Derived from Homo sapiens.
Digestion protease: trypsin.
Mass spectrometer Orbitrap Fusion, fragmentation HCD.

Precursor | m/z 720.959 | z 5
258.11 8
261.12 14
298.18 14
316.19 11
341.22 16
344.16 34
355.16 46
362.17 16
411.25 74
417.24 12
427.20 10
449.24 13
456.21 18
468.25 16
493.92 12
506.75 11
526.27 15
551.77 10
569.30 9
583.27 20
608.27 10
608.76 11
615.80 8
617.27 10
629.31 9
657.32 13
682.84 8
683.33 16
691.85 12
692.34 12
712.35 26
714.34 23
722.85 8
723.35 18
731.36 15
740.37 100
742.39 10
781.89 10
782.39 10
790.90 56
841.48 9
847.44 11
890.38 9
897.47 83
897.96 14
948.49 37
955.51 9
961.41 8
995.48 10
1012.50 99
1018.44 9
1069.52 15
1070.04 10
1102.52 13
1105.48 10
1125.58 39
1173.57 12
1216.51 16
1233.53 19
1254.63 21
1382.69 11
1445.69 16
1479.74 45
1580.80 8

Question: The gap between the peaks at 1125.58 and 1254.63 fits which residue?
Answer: The difference is 129.05, which corresponds to glutamate (E), residue mass 129.04.

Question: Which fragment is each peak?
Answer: 411.25 -> y3 +HVR; 526.27 -> y4 +D; 712.35 -> y5 +W; 897.47 -> y7 +GK; 449.24 -> y7^2; 1012.50 -> y8 +N[+0.9840]; 506.75 -> y8^2; 1125.58 -> y9 +I; 1254.63 -> y10 +E; 1382.69 -> y11 +Q; 691.85 -> y11^2; 1479.74 -> y12 +P; 740.37 -> y12^2; 493.92 -> y12^3; 790.90 -> y13^2 +T; 847.44 -> y14^2 +I; 897.96 -> y15^2 +T; 948.49 -> y16^2 +T; 341.22 -> b3 +IVQ; 742.39 -> b6 +TYH; 955.51 -> b8 +VN; 551.77 -> b9^2 +M[+15.9949]; 1173.57 -> b10 +A; 615.80 -> b11^2 +G; 1445.69 -> b13 +TN; 723.35 -> b13^2; 682.84 -> y11-H2O^2; 683.33 -> y11-NH3^2; 731.36 -> y12-H2O^2; 781.89 -> y13-H2O^2; 1070.04 -> y18-NH3^2; 657.32 -> b12-H2O^2; 714.34 -> b13-H2O^2; 258.11 -> int QE; 261.12 -> int PY; 298.18 -> int TTI-H2O; 316.19 -> int TTI; 344.16 -> int PYT-H2O; 355.16 -> int PQE; 362.17 -> int PYT; 417.24 -> int TTIT; 456.21 -> int TPQE; 468.25 -> int PQEI; 583.27 -> int PQEIN[+0.9840]; 782.39 -> y13-H2O^2+i

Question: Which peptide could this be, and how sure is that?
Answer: IVQTYHVNM[+15.9949]AGTNPYTTITPQEIN[+0.9840]GKWDHVR
Confidence in the match: 99%

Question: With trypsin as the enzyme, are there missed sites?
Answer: 1 altogether: after K26.

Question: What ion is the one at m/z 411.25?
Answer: m/z 411.25 is assigned as y3, that is, the last 3 residues (HVR), charge 1+.

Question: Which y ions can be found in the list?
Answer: y3, y4, y5, y7, y8, y9, y10, y11, y12, y13, y14, y15 and y16.